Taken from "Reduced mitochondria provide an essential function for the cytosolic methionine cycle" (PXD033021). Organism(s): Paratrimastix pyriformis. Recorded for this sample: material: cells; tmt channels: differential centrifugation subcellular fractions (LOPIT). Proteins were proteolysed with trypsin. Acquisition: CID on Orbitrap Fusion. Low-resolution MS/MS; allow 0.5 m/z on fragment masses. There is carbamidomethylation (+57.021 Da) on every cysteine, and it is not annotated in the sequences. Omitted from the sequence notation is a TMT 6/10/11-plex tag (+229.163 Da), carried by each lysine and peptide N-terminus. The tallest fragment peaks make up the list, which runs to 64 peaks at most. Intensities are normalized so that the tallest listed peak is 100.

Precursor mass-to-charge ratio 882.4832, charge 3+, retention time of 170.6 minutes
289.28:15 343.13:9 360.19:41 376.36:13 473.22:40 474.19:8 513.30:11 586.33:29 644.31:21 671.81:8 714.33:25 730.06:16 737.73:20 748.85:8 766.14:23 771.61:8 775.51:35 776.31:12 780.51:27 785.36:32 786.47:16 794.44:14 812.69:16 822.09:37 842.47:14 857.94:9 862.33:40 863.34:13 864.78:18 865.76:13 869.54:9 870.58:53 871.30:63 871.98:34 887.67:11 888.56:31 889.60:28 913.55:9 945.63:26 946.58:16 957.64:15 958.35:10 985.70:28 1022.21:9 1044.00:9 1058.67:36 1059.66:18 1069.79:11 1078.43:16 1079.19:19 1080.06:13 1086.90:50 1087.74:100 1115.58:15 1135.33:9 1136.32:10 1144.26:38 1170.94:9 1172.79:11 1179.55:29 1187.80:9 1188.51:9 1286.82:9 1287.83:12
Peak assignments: 870.58 = b6-H2O or y18-H2O²⁺; 1086.90 = b20²⁺ or y10; 360.19 = y3; 473.22 = y4; 822.09 = b15-H2O²⁺; 1058.67 = b8; 775.51 = b5; 785.36 = y7; 888.56 = b6; 586.33 = y5; 1179.55 = b22²⁺; 985.70 = y9; 780.51 = b14²⁺; 945.63 = b7; 714.33 = y6; 766.14 = y15²⁺; 644.31 = b4; 737.73 = y14²⁺; 1059.66 = b8 13C; 786.47 = y7 13C; 730.06 = b13²⁺; 946.58 = b7 13C; 957.64 = b18-H2O²⁺; 289.28 = y2; 1115.58 = b9; 794.44 = y16²⁺; 776.31 = b5 13C; 1172.79 = b10; 513.30 = b3; 1286.82 = b11; 1187.80 = y11; 869.54 = y8-NH3; 343.13 = b1 or y3-NH3; 474.19 = y4 13C; 771.61 = b14-H2O²⁺
Matches:
1. LGLMMIGLGGNN[Deamidated]GTTVTAQILANR (70%)
2. LGLMMIGLGGN[Deamidated]NGTTVTAQILANR (20%)
Protein match: inositol-3-phosphate synthase (PAPYR_1227, A0ABQ8USF5)
Species: Paratrimastix pyriformis